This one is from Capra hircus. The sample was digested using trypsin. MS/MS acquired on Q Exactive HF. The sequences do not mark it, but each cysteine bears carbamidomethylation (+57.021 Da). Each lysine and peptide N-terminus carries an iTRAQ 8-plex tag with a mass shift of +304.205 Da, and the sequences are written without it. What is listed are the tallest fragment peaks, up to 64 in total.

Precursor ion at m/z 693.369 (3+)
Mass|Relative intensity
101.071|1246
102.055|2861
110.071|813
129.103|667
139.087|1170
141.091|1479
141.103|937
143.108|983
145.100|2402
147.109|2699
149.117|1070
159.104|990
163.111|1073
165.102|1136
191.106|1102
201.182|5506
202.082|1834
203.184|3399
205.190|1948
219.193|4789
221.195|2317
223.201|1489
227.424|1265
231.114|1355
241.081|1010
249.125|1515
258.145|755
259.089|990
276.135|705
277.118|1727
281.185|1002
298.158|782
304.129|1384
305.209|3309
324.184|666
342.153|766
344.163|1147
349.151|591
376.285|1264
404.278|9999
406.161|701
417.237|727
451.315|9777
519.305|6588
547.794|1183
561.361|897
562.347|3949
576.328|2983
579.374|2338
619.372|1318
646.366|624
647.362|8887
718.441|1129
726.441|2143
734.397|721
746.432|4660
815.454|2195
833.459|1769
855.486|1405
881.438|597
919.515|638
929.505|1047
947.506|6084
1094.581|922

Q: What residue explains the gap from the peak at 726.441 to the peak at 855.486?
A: The gap comes to 129.045. The residue that fits is glutamate (E), residue mass 129.043.

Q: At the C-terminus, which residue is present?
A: Lysine, K.

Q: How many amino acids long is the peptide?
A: 13 residues long.

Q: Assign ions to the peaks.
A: 451.315 y1 | 579.374 y2 | 726.441 y3 | 855.486 y4 | 404.278 b1 | 519.305 b2 | 576.328 b3 | 647.362 b4 | 746.432 b5 | 833.459 b6 | 947.506 b7 | 1094.581 b8 | 561.361 y2-18 | 562.347 y2-17 | 815.454 b6-18 | 929.505 b7-18 | 376.285 a1 | 619.372 a4 | 718.441 a5 | 919.515 a7 | 202.082 int. SN | 241.081 int. EE-18 | 258.145 int. AVS | 259.089 int. EE | 276.135 int. FQ | 277.118 int. FE | 349.151 int. SNF | 406.161 int. FEE | 101.071 immonium Q | 102.055 immonium E | 305.209 whole tag

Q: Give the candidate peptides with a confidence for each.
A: VN(deam)GAVSNFEEFQK (confidence 99%)

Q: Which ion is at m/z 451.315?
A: The m/z 451.315 peak is y1, meaning the last residue (K), charge 1+.

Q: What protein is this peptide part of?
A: Phosphate regulating endopeptidase X-linked (PHEX, A0A452DU57), residues 654 to 666.

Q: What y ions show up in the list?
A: y1, y2, y3 and y4.

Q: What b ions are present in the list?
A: b1, b2, b3, b4, b5, b6, b7 and b8.